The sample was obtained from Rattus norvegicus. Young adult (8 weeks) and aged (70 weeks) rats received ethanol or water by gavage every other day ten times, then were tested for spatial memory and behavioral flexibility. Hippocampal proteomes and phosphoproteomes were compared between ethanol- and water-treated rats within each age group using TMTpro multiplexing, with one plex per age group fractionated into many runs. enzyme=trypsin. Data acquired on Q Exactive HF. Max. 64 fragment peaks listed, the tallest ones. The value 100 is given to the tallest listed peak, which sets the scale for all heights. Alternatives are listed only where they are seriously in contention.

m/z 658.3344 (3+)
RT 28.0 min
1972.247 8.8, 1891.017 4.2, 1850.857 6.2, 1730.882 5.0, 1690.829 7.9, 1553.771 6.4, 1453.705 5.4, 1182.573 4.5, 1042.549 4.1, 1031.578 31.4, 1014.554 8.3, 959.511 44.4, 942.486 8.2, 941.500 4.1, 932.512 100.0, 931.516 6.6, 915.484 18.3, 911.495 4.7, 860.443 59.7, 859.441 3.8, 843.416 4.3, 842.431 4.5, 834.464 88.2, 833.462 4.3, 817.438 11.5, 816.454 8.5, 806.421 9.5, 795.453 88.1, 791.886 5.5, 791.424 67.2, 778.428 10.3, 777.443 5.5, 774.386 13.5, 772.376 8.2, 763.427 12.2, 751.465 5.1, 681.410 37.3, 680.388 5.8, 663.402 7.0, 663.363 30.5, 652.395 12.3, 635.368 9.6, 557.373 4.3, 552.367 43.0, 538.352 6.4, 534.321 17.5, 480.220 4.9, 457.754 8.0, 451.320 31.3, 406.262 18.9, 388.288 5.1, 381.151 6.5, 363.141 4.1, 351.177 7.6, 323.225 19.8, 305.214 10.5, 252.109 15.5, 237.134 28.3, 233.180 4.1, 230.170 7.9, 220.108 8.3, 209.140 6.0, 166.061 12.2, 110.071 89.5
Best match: [+304.2071]-TQEQC[+47.9847]VHNETK[+304.2071]
Chance of being right: 90%
PTMs: a TMTpro tag on the N-terminus, trioxidation on C5 and a TMTpro tag on K11
Molecular formula: C68[13C]14H135N19[15N]4O30S
Intensity explained: 63%
Backbone bonds with an ion: 10 of 10
Neutral mass: 1971.981 Da
Assignments:
451.32 y1+
552.37 y2+
681.41 y3+
795.45 y4+
932.51 y5+
1031.58 y6+
1182.57 y7+
406.26 b1+
534.32 b2+
663.36 b3+
791.42 b4+
663.40 y3-H2O+
777.44 y4-H2O+
778.43 y4-NH3+
915.48 y5-NH3+
457.75 y5-H2O++
1014.55 y6-NH3+
635.37 a3+
763.43 a4+
209.14 int(VH-CO)
237.13 int(VH)
252.11 int(HN)
351.18 int(VHN)
363.14 int(HNE-H2O)
381.15 int(HNE)
480.22 int(VHNE)
110.07 immonium H
305.21 tag ion